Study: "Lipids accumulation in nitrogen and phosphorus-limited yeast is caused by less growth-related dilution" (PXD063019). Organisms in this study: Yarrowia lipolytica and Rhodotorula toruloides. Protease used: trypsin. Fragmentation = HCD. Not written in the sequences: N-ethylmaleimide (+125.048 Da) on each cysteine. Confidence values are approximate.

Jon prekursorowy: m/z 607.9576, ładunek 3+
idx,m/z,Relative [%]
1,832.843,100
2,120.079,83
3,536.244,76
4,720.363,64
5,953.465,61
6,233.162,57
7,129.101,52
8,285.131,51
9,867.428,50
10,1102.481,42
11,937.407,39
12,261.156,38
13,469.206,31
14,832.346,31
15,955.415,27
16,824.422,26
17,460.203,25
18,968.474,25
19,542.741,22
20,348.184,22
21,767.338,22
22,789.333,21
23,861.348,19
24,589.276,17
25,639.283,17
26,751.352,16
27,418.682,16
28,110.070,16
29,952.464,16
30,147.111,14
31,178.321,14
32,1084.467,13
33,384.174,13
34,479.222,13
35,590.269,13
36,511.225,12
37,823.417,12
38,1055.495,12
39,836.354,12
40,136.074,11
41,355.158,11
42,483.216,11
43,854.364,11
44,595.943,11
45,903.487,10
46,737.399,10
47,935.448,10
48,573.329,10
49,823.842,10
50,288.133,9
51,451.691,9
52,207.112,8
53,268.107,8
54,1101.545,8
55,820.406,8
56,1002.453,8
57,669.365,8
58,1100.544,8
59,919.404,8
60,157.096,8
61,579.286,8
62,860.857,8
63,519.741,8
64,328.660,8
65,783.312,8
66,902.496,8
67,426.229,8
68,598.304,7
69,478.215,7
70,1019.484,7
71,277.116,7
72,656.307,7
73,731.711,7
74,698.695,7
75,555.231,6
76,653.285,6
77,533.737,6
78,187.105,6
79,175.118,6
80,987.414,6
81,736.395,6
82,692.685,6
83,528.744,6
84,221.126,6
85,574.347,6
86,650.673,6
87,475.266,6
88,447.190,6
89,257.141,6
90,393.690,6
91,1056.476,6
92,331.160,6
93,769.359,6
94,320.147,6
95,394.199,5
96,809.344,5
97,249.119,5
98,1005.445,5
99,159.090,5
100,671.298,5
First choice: FHPEQQSTFLAGMSNK (prob. 99%)
Modifications: none | Formula: C80H120N22O25S | Calculated monoisotopic mass: 1820.8516 Da | Error: -0.3 ppm | Matched intensity: 53% | Backbone bonds with an ion: 12 of 15
Identified fragments: imm(H) at 110.070, imm(F) at 120.079, y1-H2O+ at 129.101, y1+ at 147.111, internal TF-CO at 221.126, internal TF at 249.119, a2+ at 257.141, y2+ at 261.156, b2+ at 285.131, b5++ at 320.147, y3-NH3+ at 331.160, y3+ at 348.184, internal PEQ at 355.158, b6++ at 384.174, b7-H2O++ at 418.682, b8-H2O++ at 469.206, b8++ at 478.215, y4+ at 479.222, internal PEQQ at 483.216, b4+ at 511.225, y10-NH3++ at 519.741, y5+ at 536.244, b9-H2O++ at 542.741, y6-H2O+ at 589.276, b5+ at 639.283, y12++ at 656.307, y7+ at 720.363, b6+ at 767.338, y14++ at 769.359, b7-H2O+ at 836.354, b7+ at 854.364, y8+ at 867.428, b8-H2O+ at 937.407, b8+ at 955.415, y9+ at 968.474, b9-H2O+ at 1084.467, b9+ at 1102.481